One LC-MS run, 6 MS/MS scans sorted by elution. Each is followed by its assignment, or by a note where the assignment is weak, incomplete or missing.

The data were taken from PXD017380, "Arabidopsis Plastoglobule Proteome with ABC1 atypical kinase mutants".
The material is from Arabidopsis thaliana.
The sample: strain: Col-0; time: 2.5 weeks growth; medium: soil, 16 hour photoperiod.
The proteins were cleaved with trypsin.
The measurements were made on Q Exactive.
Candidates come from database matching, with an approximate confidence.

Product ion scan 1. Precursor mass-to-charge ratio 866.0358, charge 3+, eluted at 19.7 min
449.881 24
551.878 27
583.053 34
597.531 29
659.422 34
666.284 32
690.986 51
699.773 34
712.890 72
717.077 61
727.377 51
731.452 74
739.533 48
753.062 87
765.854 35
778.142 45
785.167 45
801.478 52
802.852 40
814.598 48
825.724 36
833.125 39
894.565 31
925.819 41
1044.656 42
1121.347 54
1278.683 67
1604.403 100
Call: no reliable match

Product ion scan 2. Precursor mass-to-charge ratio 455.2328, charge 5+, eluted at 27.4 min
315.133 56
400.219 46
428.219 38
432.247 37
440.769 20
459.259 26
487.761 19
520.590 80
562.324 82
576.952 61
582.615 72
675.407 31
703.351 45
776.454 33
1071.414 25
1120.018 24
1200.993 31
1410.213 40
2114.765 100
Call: AGADIVSVHC[+71.0371]EQQSTIHLHR
Match probability: 90%
Other contenders: none close
Explained peaks: b4 at 315.133, a5 at 400.219, b5 at 428.219, y7^2+ at 432.247, y8-17^2+ at 487.761, y12^3+ at 520.590, y4 at 562.324, y5 at 675.407, y6 at 776.454

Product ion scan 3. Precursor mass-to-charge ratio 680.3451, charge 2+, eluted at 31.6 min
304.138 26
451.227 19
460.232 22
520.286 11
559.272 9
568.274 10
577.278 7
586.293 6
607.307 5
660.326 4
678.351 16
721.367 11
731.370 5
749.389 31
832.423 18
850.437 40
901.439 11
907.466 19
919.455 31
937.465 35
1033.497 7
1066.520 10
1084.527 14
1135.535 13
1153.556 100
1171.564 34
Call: no peptide assigned

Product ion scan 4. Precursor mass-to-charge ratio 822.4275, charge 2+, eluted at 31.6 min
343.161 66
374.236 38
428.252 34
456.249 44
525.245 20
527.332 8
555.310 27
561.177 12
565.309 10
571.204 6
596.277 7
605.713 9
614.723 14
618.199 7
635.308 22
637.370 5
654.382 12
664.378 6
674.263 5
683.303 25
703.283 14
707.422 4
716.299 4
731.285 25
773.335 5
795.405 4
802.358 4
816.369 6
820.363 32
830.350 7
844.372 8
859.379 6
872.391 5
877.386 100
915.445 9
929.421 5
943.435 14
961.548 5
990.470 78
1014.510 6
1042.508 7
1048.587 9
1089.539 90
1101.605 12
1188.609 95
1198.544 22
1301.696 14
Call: no confident match

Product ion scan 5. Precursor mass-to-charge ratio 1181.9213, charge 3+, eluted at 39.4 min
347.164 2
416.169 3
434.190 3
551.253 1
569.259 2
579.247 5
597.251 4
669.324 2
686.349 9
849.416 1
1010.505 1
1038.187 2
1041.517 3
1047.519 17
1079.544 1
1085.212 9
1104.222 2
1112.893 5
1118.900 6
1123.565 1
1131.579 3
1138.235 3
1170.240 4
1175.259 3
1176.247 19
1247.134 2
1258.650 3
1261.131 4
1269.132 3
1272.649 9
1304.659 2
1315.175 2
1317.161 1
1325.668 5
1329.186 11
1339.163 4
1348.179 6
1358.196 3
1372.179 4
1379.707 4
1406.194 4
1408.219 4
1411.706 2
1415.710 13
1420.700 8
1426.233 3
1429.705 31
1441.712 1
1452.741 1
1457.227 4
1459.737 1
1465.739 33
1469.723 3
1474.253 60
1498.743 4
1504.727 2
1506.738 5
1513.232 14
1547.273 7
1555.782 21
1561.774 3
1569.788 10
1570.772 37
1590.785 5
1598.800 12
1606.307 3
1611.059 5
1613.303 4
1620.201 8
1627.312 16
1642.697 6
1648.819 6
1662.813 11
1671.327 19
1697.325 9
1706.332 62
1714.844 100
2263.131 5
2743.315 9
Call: no reliable match

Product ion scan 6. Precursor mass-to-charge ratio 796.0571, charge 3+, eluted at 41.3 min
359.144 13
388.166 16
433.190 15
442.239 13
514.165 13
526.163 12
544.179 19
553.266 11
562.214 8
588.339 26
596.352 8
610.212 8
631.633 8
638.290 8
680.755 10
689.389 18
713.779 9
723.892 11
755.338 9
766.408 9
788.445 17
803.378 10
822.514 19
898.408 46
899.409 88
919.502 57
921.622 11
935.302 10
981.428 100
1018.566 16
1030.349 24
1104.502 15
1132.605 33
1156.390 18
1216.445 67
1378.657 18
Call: unassigned